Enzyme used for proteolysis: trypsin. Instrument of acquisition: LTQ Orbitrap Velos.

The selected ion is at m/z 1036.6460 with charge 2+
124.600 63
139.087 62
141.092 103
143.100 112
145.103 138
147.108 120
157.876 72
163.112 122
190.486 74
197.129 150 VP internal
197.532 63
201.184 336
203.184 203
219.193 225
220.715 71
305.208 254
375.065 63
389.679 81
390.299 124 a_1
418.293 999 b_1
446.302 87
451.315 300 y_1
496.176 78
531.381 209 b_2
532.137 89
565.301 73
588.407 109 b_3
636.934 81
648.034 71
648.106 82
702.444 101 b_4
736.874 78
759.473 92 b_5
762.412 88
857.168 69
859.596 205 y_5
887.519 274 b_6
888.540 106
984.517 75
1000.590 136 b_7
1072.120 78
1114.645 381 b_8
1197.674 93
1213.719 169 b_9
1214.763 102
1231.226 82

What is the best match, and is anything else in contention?
[+304.2054]-LLGNGQINVPVIVK[+304.2054] (prob. 0.90)

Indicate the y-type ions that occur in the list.
y1 and y5.

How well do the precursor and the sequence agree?
Referenced to the computed m/z of 1036.6562, the error is -9.8 ppm.

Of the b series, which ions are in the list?
b1, b2, b3, b4, b5, b6, b7, b8 and b9.

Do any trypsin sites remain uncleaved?
No site was missed.